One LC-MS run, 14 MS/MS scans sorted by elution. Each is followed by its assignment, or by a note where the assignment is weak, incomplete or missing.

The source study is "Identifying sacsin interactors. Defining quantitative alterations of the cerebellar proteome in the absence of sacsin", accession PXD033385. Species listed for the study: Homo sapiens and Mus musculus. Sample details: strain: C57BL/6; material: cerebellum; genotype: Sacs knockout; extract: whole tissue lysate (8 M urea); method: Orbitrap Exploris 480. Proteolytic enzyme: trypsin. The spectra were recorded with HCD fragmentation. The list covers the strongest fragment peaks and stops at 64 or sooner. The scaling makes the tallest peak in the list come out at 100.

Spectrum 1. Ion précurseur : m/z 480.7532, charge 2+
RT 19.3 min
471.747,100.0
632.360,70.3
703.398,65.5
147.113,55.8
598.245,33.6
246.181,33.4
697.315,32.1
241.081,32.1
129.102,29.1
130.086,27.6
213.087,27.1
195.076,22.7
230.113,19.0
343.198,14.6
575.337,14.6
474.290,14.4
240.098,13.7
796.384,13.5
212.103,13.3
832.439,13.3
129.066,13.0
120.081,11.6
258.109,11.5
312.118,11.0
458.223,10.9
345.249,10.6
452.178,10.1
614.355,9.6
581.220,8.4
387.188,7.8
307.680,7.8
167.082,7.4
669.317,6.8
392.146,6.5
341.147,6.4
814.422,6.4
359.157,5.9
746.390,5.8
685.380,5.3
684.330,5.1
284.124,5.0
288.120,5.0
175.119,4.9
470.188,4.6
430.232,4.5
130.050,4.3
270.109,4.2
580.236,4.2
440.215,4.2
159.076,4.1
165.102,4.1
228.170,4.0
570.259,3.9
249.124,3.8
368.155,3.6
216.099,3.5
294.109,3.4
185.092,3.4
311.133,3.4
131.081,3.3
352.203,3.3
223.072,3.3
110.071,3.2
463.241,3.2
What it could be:
  QEAGTEVVK - 0.99
Mass error: -0.5 ppm | Termini: one end was not made by the enzyme | Residues whose order the peaks leave open: none
Peak labels:
129.066 → int(AG)
129.102 → y1-H2O
130.086 → y1-NH3
131.081 → int(GT-CO)
147.113 → y1
159.076 → int(GT)
228.170 → y2-H2O
230.113 → a2
240.098 → b2-H2O
241.081 → b2-NH3
246.181 → y2
258.109 → b2
270.109 → int(GTE-H2O)
288.120 → int(GTE)
307.680 → y6-H2O++
311.133 → b3-H2O
312.118 → b3-NH3
343.198 → y7-H2O++
345.249 → y3
352.203 → y7++
359.157 → int(EAGT)
368.155 → b4-H2O
387.188 → int(GTEV)
470.188 → b5-NH3
471.747 → p-H2O++
474.290 → y4
575.337 → y5
598.245 → b6-H2O
614.355 → y6-H2O
632.360 → y6
685.380 → y7-H2O
697.315 → b7-H2O
703.398 → y7
796.384 → b8-H2O
814.422 → y8-H2O
832.439 → y8

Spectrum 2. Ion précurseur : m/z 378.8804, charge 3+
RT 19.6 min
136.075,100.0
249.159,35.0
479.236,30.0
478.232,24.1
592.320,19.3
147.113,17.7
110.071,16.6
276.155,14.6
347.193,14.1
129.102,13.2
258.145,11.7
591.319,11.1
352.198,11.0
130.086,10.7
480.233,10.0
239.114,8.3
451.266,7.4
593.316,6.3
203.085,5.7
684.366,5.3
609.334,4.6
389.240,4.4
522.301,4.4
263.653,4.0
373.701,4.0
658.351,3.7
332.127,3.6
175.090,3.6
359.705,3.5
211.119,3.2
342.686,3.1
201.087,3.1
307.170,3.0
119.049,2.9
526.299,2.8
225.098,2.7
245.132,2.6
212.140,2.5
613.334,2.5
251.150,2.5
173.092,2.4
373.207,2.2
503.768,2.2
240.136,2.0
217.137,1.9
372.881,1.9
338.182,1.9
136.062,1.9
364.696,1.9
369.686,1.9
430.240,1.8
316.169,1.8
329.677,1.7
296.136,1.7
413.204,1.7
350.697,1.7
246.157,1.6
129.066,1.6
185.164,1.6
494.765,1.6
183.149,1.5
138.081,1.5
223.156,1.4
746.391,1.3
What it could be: no confident match

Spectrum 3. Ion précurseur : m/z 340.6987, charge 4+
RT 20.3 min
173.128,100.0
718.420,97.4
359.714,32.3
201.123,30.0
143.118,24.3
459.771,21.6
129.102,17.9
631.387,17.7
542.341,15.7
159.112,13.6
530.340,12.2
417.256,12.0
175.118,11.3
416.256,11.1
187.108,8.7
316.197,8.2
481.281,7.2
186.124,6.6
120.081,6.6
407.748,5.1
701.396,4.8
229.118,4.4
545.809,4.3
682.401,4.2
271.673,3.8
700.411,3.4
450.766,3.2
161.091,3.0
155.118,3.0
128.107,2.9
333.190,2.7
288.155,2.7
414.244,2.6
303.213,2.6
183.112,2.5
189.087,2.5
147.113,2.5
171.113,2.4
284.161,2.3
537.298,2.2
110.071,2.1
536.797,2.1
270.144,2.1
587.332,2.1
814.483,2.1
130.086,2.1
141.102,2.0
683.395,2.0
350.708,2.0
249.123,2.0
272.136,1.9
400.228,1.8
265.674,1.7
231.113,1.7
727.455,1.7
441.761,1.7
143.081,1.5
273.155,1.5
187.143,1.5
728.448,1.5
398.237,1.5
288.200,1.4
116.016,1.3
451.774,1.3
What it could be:
  GIVEFSGKPAARK - 0.90
Mass error: -1.0 ppm | Residues whose order the peaks leave open: G1-I2, G7-K8, P9-A11
Peak labels:
120.081 → immonium F
129.102 → y1-H2O
130.086 → y1-NH3
143.118 → a2
147.113 → y1
171.113 → b2
271.673 → y5++
303.213 → y2
407.748 → y8++
481.281 → y9++
536.797 → y10-H2O++
537.298 → y10-H2O++ isotope
542.341 → y5
545.809 → y10++
727.455 → y7
814.483 → y8

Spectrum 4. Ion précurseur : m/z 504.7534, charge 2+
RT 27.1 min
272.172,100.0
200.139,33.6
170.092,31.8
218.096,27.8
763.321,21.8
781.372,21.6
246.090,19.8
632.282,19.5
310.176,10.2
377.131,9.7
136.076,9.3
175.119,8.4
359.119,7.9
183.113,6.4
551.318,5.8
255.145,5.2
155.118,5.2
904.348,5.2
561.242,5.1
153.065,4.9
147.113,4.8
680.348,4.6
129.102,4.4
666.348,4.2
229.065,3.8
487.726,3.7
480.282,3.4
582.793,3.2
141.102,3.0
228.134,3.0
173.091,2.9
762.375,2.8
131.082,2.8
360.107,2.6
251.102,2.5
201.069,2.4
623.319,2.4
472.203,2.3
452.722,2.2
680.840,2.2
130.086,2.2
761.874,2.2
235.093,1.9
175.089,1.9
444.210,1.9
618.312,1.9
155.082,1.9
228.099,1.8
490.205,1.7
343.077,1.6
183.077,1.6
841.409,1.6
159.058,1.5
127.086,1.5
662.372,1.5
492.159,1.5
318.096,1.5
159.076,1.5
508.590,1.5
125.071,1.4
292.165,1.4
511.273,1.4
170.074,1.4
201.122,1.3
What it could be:
  NIDDAGIYK - 0.95
Mass error: -0.1 ppm | Termini: one end was not made by the enzyme | Residues whose order the peaks leave open: N1-I2, G6-I7
Peak labels:
129.102 → y1-H2O
130.086 → y1-NH3
136.076 → immonium Y
147.113 → y1
200.139 → a2
228.134 → b2
292.165 → y2-H2O
310.176 → y2
359.119 → int(DDAG)
480.282 → y4
551.318 → y5
666.348 → y6
781.372 → y7

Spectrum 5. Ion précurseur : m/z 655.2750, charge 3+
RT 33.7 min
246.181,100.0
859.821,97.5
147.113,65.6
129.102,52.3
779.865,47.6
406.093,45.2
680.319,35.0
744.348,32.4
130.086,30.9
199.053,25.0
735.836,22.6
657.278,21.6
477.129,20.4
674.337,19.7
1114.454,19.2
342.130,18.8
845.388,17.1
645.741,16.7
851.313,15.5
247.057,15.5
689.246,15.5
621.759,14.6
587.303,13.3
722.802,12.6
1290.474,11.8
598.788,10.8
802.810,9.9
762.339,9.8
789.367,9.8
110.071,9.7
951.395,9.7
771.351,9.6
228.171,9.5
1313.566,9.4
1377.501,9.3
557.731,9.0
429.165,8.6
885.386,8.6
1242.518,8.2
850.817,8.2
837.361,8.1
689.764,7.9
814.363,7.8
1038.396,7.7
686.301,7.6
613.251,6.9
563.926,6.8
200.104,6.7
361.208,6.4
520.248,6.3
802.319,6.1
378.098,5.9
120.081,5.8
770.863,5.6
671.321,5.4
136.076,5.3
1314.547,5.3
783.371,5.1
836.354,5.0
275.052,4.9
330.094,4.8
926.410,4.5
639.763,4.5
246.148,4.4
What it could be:
  C[Pyro-carbamidomethyl]MMAQYNRHDSPEDVK - 0.75
Peak labels:
110.071 → immonium H
129.102 → y1-H2O
130.086 → y1-NH3
136.076 → immonium Y
147.113 → y1
200.104 → int(AQ)
228.171 → y2-H2O
246.181 → y2
247.057 → a2
275.052 → b2
342.130 → int(PED)
361.208 → y3
378.098 → a3
406.093 → b3
429.165 → int(DSPE)
477.129 → b4
520.248 → y13+++
563.926 → y14+++
587.303 → y5
598.788 → y10++
645.741 → b10++
674.337 → y6
680.319 → y11++
735.836 → y12-NH3++
744.348 → y12++
770.863 → y13-H2O++
771.351 → y7-H2O
779.865 → y13++
789.367 → y7
845.388 → y14++
850.817 → b14-H2O++
851.313 → b14-NH3++
859.821 → b14++
1038.396 → b8
1290.474 → b10
1377.501 → b11

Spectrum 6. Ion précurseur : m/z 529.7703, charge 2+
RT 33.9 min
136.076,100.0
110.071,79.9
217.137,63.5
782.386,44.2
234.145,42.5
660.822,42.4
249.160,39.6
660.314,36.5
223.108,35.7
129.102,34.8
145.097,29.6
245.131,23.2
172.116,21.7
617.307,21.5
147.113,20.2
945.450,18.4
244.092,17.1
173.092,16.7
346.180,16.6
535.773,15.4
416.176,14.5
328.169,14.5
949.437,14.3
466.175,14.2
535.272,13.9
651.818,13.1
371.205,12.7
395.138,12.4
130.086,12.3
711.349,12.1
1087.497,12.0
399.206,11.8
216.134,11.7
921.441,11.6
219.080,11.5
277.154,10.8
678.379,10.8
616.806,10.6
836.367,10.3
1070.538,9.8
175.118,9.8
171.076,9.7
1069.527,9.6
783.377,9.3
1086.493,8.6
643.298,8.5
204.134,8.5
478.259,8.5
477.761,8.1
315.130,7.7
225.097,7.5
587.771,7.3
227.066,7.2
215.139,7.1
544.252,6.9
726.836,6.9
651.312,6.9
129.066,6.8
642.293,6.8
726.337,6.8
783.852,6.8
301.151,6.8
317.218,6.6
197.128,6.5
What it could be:
  LYAC[Carbamidomethyl]YAIGK - 0.90
Mass error: -0.6 ppm | Termini: one end was not made by the enzyme | Residues whose order the peaks leave open: C4-A6
Peak labels:
129.102 → y1-H2O
130.086 → y1-NH3
136.076 → immonium Y
147.113 → y1
204.134 → y2
249.160 → a2
277.154 → b2
317.218 → y3
395.138 → int(YAC[Carbamidomethyl])
466.175 → int(AC[Carbamidomethyl]YA)
711.349 → y6
782.386 → y7
945.450 → y8

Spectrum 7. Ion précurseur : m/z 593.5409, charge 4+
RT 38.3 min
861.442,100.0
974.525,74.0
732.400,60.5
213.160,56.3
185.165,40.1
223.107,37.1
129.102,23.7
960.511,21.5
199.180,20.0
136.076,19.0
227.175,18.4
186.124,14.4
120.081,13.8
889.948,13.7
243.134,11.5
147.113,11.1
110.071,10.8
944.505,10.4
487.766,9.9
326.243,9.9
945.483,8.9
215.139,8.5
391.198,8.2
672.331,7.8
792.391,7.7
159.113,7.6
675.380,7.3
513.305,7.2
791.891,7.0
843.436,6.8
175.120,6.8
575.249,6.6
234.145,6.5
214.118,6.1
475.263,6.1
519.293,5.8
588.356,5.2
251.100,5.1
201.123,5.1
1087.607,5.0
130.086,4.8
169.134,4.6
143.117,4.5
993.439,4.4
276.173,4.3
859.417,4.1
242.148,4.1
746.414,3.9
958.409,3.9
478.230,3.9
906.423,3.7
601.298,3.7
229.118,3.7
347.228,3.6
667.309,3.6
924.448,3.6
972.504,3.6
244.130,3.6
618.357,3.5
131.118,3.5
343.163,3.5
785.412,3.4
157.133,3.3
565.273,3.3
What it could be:
  SYNVEPVYQHSHTGYYVLSK - 0.85
Mass error: +2.7 ppm | Termini: one end was not made by the enzyme | Residues whose order the peaks leave open: S1-Y2, N3-E5, P6-V7, Y8-V17
Peak labels:
110.071 → immonium H
129.102 → y1-H2O
130.086 → y1-NH3
136.076 → immonium Y
147.113 → y1
215.139 → y4-NH3++
223.107 → a2
234.145 → y2
251.100 → b2
347.228 → y3
575.249 → b5-H2O
791.891 → y13++
792.391 → y13++ isotope
889.948 → y15++

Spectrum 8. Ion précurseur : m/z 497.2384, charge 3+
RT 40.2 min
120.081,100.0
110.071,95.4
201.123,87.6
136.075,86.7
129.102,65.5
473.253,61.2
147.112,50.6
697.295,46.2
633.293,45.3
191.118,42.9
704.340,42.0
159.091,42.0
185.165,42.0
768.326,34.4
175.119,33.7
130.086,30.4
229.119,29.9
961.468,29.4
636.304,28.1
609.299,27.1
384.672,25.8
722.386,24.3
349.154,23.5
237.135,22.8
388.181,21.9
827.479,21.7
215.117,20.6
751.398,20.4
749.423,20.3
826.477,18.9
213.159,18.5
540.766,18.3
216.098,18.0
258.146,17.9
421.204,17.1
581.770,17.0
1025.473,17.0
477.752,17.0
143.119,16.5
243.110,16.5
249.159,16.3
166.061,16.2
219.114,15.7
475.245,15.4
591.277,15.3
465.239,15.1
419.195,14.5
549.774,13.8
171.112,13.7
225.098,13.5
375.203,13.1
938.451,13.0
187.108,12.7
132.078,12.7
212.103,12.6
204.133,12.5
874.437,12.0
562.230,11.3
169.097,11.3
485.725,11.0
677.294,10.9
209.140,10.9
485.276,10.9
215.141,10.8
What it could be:
  DIVHSGLAYT[Dehydrated]M[Oxidation]ER - 0.65
  DIVHSGLAYTM[Oxidation]E[Dehydrated]R - 0.25
The peaks do not settle the modification site.
Peak labels for the leading candidate:
110.071 → immonium H
136.075 → immonium Y
175.119 → y1
201.123 → a2
229.119 → b2
258.146 → int(SGL)
349.154 → y5++
384.672 → y6++
388.181 → y10+++
421.204 → y11+++
465.239 → b4
549.774 → y10-CH4SO++
581.770 → y10++
609.299 → b6
697.295 → y5
704.340 → y6-CH4SO
722.386 → b7
768.326 → y6
874.437 → y8-CH4SO
938.451 → y8
1025.473 → y9

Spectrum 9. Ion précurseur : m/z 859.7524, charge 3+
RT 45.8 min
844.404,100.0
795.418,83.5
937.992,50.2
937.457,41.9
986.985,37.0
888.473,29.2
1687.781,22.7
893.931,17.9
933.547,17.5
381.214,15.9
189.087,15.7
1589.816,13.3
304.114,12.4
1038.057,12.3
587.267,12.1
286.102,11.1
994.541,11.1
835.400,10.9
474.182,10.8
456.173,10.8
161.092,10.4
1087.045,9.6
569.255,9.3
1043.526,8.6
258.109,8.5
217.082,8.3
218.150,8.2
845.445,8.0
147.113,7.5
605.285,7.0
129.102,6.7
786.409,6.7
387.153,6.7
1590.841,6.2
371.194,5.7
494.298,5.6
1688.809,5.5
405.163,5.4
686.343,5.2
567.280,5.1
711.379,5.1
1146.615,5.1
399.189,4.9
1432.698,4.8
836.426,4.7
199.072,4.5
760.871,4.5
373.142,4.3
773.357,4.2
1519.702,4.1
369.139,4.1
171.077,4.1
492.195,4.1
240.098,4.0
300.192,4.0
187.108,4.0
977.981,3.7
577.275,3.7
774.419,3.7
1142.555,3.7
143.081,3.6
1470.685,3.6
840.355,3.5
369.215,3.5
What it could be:
  TSSESIVSVPASSTSGS[Phospho]PSRVIYAK - 0.75
  TSSESIVSVPASSTS[Phospho]GSPSRVIYAK - 0.15
The peaks do not settle the modification site.
Peak labels for the leading candidate:
129.102 → y1-H2O
147.113 → y1
161.092 → a2
171.077 → b2-H2O
187.108 → int(VS)
189.087 → b2
199.072 → int(SE-H2O)
217.082 → int(SE)
218.150 → y2
258.109 → b3-H2O
286.102 → int(SSE-H2O)
300.192 → int(SIV)
304.114 → int(SSE)
381.214 → y3
387.153 → b4-H2O
405.163 → b4
474.182 → b5-H2O
492.195 → b5
494.298 → y4
587.267 → b6-H2O
605.285 → b6
686.343 → b7-H2O
711.379 → y14-H3PO4++
773.357 → b8-H2O
795.418 → y16-H3PO4++
835.400 → y16-H2O++
844.404 → y16++
888.473 → y18-H3PO4++
893.931 → y17++
933.547 → y8
937.457 → y18++
937.992 → y19-H3PO4++
977.981 → y19-H2O++
986.985 → y19++
994.541 → y20-H3PO4++
1038.057 → y21-H3PO4++
1043.526 → y20++
1087.045 → y21++
1142.555 → y22-H2O++
1146.615 → y11-H3PO4
1432.698 → y13
1519.702 → y14
1589.816 → y16-H3PO4
1687.781 → y16

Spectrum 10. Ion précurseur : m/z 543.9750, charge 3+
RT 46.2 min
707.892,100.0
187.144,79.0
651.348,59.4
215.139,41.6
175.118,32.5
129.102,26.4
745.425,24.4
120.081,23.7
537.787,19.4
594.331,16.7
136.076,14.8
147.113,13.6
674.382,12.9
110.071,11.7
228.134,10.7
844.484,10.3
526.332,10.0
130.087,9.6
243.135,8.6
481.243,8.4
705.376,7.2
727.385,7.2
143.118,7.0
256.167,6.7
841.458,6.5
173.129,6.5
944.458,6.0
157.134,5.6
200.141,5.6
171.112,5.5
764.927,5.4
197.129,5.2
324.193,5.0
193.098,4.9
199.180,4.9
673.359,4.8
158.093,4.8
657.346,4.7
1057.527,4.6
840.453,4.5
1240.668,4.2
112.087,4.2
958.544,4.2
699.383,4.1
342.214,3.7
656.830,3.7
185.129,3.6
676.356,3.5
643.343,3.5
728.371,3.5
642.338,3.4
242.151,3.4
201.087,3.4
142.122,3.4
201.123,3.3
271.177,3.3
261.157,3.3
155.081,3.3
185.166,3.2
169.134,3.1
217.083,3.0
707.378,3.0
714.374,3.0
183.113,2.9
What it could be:
  TLINILTERSNAQR at M+1 - 0.90
Residues whose order the peaks leave open: T1-L2, T7-Q13
Peak labels:
112.087 → immonium R-NH3
158.093 → y1-NH3
175.118 → y1
187.144 → a2
197.129 → b2-H2O
200.141 → int(IN-CO)
215.139 → b2
228.134 → int(IN)
481.243 → y8++
537.787 → y9++
594.331 → y10++
642.338 → y11-H2O++
651.348 → y11++
699.383 → y12-NH3++
707.892 → y12++
944.458 → y8-NH3
1057.527 → y9-NH3

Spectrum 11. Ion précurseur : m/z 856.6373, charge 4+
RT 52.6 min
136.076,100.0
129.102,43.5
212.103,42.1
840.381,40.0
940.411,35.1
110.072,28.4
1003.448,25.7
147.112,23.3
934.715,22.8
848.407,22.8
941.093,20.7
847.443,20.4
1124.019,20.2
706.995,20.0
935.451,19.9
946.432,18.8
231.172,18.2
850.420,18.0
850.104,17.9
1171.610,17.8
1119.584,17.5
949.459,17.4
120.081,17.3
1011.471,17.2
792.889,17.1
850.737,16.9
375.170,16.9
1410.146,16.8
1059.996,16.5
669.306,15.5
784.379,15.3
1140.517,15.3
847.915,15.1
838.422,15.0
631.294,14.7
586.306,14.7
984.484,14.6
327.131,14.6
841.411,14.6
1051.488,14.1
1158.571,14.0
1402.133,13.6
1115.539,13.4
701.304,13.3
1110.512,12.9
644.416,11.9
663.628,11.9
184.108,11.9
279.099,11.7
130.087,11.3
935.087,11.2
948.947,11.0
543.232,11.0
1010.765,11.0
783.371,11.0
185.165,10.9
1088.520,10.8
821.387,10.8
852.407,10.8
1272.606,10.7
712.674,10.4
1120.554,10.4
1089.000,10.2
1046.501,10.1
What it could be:
  HGGYQPSDEHKTDLNPDNLQGGDDLDPNYVL - 0.90
Mass error: -2.5 ppm | Termini: one end was not made by the enzyme | Residues whose order the peaks leave open: H1-Q5, P6-H10, K11-T12, D13-L14, P16-D17, G21-D26, P27-N28, V30-L31
Peak labels:
110.072 → immonium H
136.076 → immonium Y
231.172 → y2
327.131 → int(NPD)
375.170 → int(PNY)
543.232 → b5
631.294 → b17+++
669.306 → b12++
706.995 → b19+++
783.371 → b14++
840.381 → b15++
852.407 → p-NH3++++
940.411 → b26+++
946.432 → b17++
1003.448 → b18++
1010.765 → b28+++
1051.488 → b19-NH3++
1059.996 → b19++
1124.019 → b20++
1158.571 → y21++
1410.146 → b26++

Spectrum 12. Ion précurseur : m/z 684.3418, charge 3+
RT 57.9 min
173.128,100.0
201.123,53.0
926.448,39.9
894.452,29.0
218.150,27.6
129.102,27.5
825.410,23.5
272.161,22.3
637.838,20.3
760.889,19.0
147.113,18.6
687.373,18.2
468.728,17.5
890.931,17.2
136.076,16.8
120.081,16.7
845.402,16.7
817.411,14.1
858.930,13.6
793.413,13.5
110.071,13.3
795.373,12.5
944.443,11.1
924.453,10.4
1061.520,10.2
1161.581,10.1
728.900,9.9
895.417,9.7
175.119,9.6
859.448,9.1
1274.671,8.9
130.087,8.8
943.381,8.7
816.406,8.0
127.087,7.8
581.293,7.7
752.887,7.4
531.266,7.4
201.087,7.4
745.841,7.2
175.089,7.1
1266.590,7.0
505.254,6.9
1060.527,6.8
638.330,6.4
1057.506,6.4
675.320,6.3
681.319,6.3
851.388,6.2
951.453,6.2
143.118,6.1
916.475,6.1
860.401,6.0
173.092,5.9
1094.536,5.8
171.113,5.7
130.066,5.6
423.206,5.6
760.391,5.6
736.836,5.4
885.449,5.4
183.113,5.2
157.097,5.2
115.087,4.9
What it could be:
  GGLHDFRSPPPGMGLNQNR at M+1 - 0.30
Peak labels:
110.071 → immonium H
120.081 → immonium F
175.119 → y1
531.266 → y4
581.293 → b11++
675.320 → b13++
760.391 → b15++
760.889 → b15++ isotope
817.411 → b16++
1161.581 → b11

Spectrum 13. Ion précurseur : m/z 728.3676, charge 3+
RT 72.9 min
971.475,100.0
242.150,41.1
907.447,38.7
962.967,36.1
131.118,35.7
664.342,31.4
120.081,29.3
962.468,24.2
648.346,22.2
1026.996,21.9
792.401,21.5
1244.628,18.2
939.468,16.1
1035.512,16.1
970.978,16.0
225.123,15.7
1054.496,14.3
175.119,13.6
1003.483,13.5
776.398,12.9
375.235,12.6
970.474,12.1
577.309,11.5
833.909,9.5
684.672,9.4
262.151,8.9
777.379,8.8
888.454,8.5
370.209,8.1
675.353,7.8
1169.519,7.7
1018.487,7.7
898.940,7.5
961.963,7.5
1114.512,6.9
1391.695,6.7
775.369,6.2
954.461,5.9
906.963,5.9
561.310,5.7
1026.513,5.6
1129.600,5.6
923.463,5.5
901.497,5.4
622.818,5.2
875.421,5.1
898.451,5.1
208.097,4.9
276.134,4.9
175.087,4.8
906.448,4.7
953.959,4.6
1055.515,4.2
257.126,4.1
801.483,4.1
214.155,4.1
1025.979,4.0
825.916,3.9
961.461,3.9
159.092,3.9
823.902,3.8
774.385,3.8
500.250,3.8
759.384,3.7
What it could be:
  LQQFLRDLDDFQSW[Oxidation]LSR - 0.75
Peak labels:
120.081 → immonium F
159.092 → immonium W
175.119 → y1
214.155 → a2
225.123 → b2-NH3
242.150 → b2
257.126 → int(QQ)
262.151 → y2
276.134 → int(QF)
370.209 → b3
375.235 → y3
500.250 → b4-NH3
577.309 → y4
622.818 → b10++
664.342 → y5
774.385 → y6-H2O
775.369 → y6-NH3
792.401 → y6
833.909 → y13++
898.940 → y14-NH3++
901.497 → b7
907.447 → y14++
939.468 → y7
962.468 → y15-H2O++
962.967 → y15-NH3++
971.475 → y15++
1026.996 → y16-NH3++
1035.512 → y16++
1054.496 → y8
1129.600 → b9
1169.519 → y9
1244.628 → b10
1391.695 → b11

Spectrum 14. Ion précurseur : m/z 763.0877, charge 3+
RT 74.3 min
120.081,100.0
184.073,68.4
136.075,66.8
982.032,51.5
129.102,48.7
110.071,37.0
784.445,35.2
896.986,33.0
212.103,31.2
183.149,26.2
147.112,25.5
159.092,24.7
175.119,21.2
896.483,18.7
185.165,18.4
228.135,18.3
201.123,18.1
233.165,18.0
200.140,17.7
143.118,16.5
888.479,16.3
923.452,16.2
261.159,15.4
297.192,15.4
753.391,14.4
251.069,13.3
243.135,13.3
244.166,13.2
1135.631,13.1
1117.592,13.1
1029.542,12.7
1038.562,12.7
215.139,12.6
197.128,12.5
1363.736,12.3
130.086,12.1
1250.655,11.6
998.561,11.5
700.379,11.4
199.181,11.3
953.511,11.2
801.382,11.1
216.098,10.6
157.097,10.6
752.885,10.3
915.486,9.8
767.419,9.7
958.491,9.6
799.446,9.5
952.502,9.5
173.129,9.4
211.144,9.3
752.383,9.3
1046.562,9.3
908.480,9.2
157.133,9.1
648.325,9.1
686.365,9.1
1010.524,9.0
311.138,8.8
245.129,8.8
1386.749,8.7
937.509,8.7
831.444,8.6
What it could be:
  GGPLGLMQAVLDHTIPYLHVR - 0.45
  GGPLGIMQAVLDHTIPYLHVR - 0.45
Leucine and isoleucine cannot be told apart here.
Peak labels for the leading candidate:
110.071 → immonium H
136.075 → immonium Y
175.119 → y1
212.103 → b3
752.383 → b15++
752.885 → b15++ isotope
753.391 → b15++ 2nd isotope
767.419 → y13++
784.445 → y6
831.444 → y14++
888.479 → y15-NH3++
896.986 → y15++
953.511 → y16++
982.032 → y17++
998.561 → y8
1029.542 → y18-H2O++
1038.562 → y18++
1135.631 → y9
1250.655 → y10
1363.736 → y11